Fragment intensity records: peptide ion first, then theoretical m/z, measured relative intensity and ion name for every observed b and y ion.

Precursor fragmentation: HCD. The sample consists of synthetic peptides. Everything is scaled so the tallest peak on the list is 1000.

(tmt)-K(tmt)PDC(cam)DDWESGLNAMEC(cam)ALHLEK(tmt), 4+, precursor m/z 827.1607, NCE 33
294.218|70 <b_1++>;
376.276|530 <y_1>;
378.234|700 <y_4++>;
400.258|590 <b_3++>;
505.318|770 <y_2>;
537.786|360 <b_5++>;
550.310|80 <y_7++>;
587.428|110 <b_1>;
595.300|1000 <b_6++>;
618.402|980 <y_3>;
688.339|300 <b_7++>;
752.861|420 <b_8++>;
755.461|930 <y_4>;
772.892|110 <y_11++>;
796.377|190 <b_9++>;
824.888|520 <b_10++>;
857.945|80 <y_13++>;
868.545|200 <y_5>;
881.430|440 <b_11++>;
896.747|70 <b_19+++>;
901.461|90 <y_14++>;
938.451|500 <b_12++>;
973.970|770 <b_13++>;
1039.490|220 <b_14++>;
1059.021|60 <y_16++>;
1099.613|80 <y_7>;
1104.011|290 <b_15++>;
1184.026|100 <b_16++>;
1219.545|180 <b_17++>;
1228.656|180 <y_8>;
1276.087|80 <b_18++>

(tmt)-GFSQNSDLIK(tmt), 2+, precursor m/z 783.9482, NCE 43
287.192|660 <b_1>;
376.276|960 <y_1>;
434.260|480 <b_2>;
489.360|320 <y_2>;
521.292|360 <b_3>;
602.444|380 <y_3>;
649.351|290 <b_4>;
717.471|60 <y_4>;
763.394|250 <b_5>;
804.503|90 <y_5>;
850.426|90 <b_6>;
918.546|40 <y_6>;
965.453|1000 <b_7>;
1078.537|170 <b_8>;
1133.636|20 <y_8>;
1191.621|40 <b_9>

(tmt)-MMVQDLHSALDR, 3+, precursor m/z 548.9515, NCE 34
175.119|430 <y_1>;
290.146|20 <y_2>;
349.683|420 <y_6++>;
361.211|140 <b_1>;
403.230|60 <y_3>;
406.225|170 <y_7++>;
463.738|20 <y_8++>;
474.267|220 <y_4>;
492.251|280 <b_2>;
542.778|80 <b_7++>;
561.299|1000 <y_5>;
577.302|30 <y_10++>;
586.294|50 <b_8++>;
591.320|330 <b_3>;
698.358|330 <y_6>;
719.378|90 <b_4>;
735.868|20 <b_11++>;
811.442|40 <y_7>;
834.405|660 <b_5>;
926.469|50 <y_8>;
947.489|160 <b_6>;
1054.528|20 <y_9>

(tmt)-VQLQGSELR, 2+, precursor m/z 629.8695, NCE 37
175.119|710 <y_1>;
288.203|1000 <y_2>;
329.239|490 <b_1>;
417.246|30 <y_3>;
457.297|630 <b_2>;
504.278|50 <y_4>;
561.299|160 <y_5>;
570.381|380 <b_3>;
689.358|160 <y_6>;
698.440|310 <b_4>;
755.461|200 <b_5>;
802.442|230 <y_7>;
842.493|260 <b_6>;
930.500|520 <y_8>;
971.536|550 <b_7>

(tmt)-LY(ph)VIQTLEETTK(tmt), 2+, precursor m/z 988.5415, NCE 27
343.254|690 <b_1>;
376.276|940 <y_1>;
477.323|660 <y_2>;
578.371|930 <y_3>;
586.284|520 <b_2>;
685.352|710 <b_3>;
707.414|660 <y_4>;
798.436|1000 <b_4>;
836.456|850 <y_5>;
926.495|960 <b_5>;
949.540|820 <y_6>;
1027.543|280 <b_6>;
1050.588|830 <y_7>;
1140.627|220 <b_7>;
1178.647|780 <y_8>;
1269.669|490 <b_8>;
1291.731|510 <y_9>;
1390.799|260 <y_10>;
1398.712|350 <b_9>